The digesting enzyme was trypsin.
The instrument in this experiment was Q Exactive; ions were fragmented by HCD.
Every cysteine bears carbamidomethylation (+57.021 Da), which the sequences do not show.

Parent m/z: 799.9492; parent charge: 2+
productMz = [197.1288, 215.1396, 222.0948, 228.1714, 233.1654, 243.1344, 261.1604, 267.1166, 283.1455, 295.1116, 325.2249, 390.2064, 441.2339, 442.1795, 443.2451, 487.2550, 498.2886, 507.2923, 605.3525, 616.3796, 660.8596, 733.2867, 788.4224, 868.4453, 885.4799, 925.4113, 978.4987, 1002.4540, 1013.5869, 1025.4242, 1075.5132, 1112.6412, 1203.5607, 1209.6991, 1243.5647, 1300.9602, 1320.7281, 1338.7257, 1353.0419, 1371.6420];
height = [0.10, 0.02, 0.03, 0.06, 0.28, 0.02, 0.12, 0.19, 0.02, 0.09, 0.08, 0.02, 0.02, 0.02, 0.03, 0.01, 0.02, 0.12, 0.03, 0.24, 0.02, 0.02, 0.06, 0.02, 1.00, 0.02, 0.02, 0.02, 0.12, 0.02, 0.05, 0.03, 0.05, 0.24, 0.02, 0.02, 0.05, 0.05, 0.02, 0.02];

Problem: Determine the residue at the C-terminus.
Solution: Arginine, symbol R.

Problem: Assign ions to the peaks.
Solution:
616.38	y5
788.42	y7
885.48	y8
443.25	y8²⁺
1013.59	y9
507.29	y9²⁺
1112.64	y10
1209.70	y11
605.35	y11²⁺
1338.73	y12
261.16	b2
390.21	b3
487.26	b4
868.45	y8-NH3
498.29	y9-H2O²⁺
1320.73	y12-H2O
660.86	y12-H2O²⁺
233.17	a2
197.13	internal PV
215.14	internal TI
228.17	internal VK
243.13	internal IE
325.22	internal PVK

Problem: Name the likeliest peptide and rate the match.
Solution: FIEPVKPGDTIQVR 0.99

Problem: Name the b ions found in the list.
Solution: b2, b3 and b4.

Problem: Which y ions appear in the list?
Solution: y5, y7, y8, y9, y10, y11 and y12.